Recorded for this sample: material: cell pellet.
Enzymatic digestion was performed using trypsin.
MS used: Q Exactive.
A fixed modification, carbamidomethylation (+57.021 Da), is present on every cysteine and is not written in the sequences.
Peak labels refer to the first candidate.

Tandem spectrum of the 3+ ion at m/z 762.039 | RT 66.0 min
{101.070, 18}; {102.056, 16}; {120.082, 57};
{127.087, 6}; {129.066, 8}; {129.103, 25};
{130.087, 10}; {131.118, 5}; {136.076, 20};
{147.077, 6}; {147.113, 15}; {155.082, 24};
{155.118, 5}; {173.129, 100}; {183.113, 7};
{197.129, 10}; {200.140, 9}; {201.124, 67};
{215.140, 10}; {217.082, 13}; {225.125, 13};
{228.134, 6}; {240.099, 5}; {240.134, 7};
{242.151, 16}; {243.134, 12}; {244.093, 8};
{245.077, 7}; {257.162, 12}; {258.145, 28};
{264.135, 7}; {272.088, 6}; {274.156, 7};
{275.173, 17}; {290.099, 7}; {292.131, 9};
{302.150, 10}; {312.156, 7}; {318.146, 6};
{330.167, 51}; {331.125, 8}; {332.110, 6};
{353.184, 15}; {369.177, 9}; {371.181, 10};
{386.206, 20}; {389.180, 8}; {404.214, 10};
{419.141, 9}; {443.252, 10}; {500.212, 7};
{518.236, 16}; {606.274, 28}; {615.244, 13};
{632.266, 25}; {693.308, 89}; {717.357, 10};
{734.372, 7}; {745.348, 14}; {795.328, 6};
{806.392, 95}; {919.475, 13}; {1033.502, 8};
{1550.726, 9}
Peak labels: y1+ (147.113) | y2+ (275.173) | y3+ (404.214) | y5+ (606.274) | y6+ (693.308) | y7+ (806.392) | y8+ (919.475) | y14+ (1550.726) | b2+ (201.124) | b3+ (330.167) | b4+ (443.252) | b6+ (734.372) | y1-H2O+ (129.103) | y1-NH3+ (130.087) | y2-H2O+ (257.162) | y2-NH3+ (258.145) | y3-H2O+ (386.206) | b2-H2O+ (183.113) | b3-H2O+ (312.156) | a2+ (173.129) | int. PG-CO (127.087) | int. PG (155.082) | int. NI-CO (200.140) | int. LE-CO (215.140) | int. SE (217.082) | int. LE-H2O (225.125) | int. NI (228.134) | int. LQ (242.151) | int. LE (243.134) | int. EN (244.093) | int. DE (245.077) | int. QY-CO (264.135) | int. SSD-H2O (272.088) | int. SSD (290.099) | int. QY (292.131) | int. PGF (302.150) | int. YPG (318.146) | int. SEN (331.125) | int. SDE (332.110) | int. QYP (389.180) | int. SSDE (419.141) | int. PGFSEN (632.266) | imm(Q) (101.070) | imm(E) (102.056) | imm(F) (120.082) | imm(Y) (136.076)
Shortlist:
* SLELQYPGFSENILSSDEQK | confident, 99%
Mods: none
Chemical formula: C100H154N24O37
Cleavages seen: 11 of 19
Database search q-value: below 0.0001
From protein: Lipoprotein (FUT82_07175, A0A0B7GTN9)
Protein positions: 136-155
Observed mass: 2283.095 Da